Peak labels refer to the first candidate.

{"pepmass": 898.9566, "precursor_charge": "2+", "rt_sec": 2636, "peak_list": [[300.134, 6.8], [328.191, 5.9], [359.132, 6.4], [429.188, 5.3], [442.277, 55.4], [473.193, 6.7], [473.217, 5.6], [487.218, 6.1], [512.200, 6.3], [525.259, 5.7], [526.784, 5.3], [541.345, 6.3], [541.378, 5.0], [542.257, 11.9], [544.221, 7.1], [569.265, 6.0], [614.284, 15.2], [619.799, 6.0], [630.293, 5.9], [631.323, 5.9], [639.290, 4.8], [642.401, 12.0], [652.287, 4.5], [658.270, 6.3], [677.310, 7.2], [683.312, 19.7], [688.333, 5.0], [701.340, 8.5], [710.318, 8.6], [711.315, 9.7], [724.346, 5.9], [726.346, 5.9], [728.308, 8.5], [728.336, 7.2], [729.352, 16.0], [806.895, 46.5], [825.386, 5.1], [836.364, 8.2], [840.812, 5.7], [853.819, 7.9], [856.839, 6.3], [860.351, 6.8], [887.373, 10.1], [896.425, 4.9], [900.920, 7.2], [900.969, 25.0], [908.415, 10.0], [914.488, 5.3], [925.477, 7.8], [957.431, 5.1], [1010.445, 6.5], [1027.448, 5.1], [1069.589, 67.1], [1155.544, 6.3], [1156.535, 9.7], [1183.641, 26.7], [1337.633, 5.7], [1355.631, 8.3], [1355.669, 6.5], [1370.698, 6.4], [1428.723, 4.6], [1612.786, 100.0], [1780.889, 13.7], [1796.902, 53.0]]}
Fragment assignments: {"internal WGD": 359.132, "y4": 442.277, "y10-NH3 2+": 526.784, "y5": 541.345, "b6": 614.284, "y6": 642.401, "b7-H2O": 710.318, "b7-NH3": 711.315, "b7": 728.336, "y15 2+": 806.895, "b8": 825.386, "b9": 896.425, "b10-NH3": 1010.445, "b10": 1027.448, "y10": 1069.589, "b11": 1155.544, "y11": 1183.641, "b13-H2O": 1337.633, "b13": 1355.631, "y15": 1612.786, "precursor": 1796.902}
Sequence: AIWGDANPAMQTVPGLR 0.99
Modifications: none; Formula: C79H125N23O23S; Matched intensity: 58%; Bonds covered: 9 of 16; Neutral mass: 1795.899 Da

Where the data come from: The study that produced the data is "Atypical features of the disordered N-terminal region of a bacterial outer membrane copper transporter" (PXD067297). Species: Caulobacter vibrioides NA1000. Sample conditions: strain: NA1000; medium: PYE. The protein sample was treated with trypsin for digestion. Instrument used: timsTOF Pro.